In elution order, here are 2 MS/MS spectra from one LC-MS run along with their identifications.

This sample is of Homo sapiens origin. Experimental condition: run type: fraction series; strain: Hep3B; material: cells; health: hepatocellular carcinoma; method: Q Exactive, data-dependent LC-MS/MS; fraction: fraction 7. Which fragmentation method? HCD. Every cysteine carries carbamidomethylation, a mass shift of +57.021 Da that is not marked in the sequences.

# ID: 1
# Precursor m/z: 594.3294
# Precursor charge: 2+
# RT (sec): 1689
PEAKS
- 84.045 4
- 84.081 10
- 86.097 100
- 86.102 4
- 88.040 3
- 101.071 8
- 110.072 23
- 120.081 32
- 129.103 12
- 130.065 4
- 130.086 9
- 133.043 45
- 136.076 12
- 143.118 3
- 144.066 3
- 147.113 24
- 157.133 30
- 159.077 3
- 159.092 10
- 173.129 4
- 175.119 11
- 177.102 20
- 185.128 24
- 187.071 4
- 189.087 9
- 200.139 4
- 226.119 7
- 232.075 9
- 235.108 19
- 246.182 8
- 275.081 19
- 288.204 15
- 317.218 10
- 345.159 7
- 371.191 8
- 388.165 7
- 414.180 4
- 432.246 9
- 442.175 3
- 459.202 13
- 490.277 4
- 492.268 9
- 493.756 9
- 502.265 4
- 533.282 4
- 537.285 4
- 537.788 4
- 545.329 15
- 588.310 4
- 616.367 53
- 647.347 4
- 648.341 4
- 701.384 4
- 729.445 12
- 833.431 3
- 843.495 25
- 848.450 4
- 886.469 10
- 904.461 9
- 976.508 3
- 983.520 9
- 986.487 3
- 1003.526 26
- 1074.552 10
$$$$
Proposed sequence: LACNIALDAVK
Certainty: highly likely
Backbone bonds with an ion: 10 of 10
Order not shown by the fragments: none
Labelled peaks: imm. K-NH3 84.081 | imm. L/I 86.097 | imm. D 88.040 | y1-H2O 129.103 | y1-NH3 130.086 | imm. C(cam) 133.043 | y1 147.113 | a2 157.133 | DA-CO internal 159.077 | b2 185.128 | DA internal 187.071 | AC internal 232.075 | y2 246.182 | CN internal 275.081 | y3 317.218 | b3 345.159 | ALDA internal 371.191 | CNI internal 388.165 | y4 432.246 | b4-NH3 442.175 | b4 459.202 | y9-NH3^2 493.756 | y9^2 502.265 | y10^2 537.788 | y5 545.329 | y6 616.367 | y7 729.445 | y8 843.495 | y9-NH3 986.487 | y9 1003.526 | y10 1074.552

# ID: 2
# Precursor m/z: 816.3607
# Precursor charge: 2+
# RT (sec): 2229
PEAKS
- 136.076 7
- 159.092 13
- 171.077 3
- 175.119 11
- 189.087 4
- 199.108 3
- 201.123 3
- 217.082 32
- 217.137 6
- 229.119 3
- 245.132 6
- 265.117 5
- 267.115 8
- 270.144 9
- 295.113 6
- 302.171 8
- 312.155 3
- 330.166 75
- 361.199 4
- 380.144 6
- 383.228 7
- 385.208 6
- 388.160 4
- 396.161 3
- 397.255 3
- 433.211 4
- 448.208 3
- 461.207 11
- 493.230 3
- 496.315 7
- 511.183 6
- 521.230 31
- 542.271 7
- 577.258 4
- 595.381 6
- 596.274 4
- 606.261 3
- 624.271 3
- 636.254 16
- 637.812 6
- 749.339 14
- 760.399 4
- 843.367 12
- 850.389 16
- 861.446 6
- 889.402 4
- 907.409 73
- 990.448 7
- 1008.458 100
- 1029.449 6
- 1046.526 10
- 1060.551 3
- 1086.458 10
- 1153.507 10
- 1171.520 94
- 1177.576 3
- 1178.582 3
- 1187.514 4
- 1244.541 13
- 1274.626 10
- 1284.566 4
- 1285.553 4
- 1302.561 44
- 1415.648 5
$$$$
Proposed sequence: TDIMYTGTLDCWR
Certainty: almost certain
Backbone bonds with an ion: 11 of 12
Order not shown by the fragments: T1-D2
Labelled peaks: imm. Y 136.076 | imm. W 159.092 | y1 175.119 | a2 189.087 | DI-CO internal 201.123 | b2 217.082 | IM-CO internal 217.137 | DI internal 229.119 | IM internal 245.132 | YT internal 265.117 | MY-CO internal 267.115 | MY internal 295.113 | a3 302.171 | b3-H2O 312.155 | b3 330.166 | y2 361.199 | MYT internal 396.161 | a4 433.211 | b4 461.207 | y3 521.230 | y9-H2O^2 577.258 | a5 596.274 | b5-H2O 606.261 | b5 624.271 | y4 636.254 | y5 749.339 | y6 850.389 | y7-H2O 889.402 | y7 907.409 | y8-H2O 990.448 | y8 1008.458 | y9-H2O 1153.507 | y9 1171.520 | y10 1302.561 | y11 1415.648